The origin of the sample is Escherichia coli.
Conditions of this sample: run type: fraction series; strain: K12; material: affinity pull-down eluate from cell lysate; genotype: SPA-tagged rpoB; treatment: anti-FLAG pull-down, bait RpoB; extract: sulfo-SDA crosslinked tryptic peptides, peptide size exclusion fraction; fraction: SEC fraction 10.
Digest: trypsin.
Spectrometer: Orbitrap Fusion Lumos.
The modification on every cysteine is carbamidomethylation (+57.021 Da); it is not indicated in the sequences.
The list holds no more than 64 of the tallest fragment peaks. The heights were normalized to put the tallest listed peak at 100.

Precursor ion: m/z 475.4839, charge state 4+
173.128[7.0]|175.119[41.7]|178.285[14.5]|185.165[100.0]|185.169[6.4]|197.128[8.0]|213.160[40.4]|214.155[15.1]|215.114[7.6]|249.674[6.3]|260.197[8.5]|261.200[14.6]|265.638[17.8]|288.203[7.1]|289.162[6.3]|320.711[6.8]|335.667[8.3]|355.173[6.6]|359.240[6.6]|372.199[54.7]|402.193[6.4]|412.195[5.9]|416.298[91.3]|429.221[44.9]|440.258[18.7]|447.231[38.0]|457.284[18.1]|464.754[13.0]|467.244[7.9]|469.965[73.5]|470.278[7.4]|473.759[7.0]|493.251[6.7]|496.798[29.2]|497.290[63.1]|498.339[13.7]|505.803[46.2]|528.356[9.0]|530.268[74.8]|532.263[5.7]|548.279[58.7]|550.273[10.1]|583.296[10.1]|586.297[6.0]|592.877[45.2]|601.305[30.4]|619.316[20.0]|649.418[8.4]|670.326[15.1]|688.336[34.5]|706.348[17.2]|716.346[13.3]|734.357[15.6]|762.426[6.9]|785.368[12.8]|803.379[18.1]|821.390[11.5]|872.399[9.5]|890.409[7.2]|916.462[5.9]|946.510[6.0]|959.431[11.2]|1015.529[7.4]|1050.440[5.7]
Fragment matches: 175.119 [y(1)]; 185.165 [a(2)]; 213.160 [b(2)]; 215.114 [y(4)-H2O 2+]; 265.638 [y(5)-H2O 2+]; 289.162 [y(2)]; 372.199 [y(3)-H2O]; 429.221 [y(4)-H2O]; 447.231 [y(4)]; 464.754 [b(10)-H2O 2+]; 473.759 [b(10) 2+]; 530.268 [y(5)-H2O]; 548.279 [y(5)]; 601.305 [y(6)-H2O]; 619.316 [y(6)]; 688.336 [y(7)-H2O]; 706.348 [y(7)]; 762.426 [b(8)]; 946.510 [b(10)]; 1015.529 [b(11)-H2O]
Assignment: VLGQLHGGPSSCSATGTNR - very strong, 99%
Molecular formula: C76H127N27O28S | Monoisotopic mass: 1897.9065 Da | Precursor mass error: +0.0 ppm | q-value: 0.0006 | Protein match: Protease 1 (P15636) | Species: Achromobacter lyticus | Precursor neutral mass: 1897.906 Da | Order taken from the database: V1-L2, G3-G8, P9-S10, S11-C12, G16-T17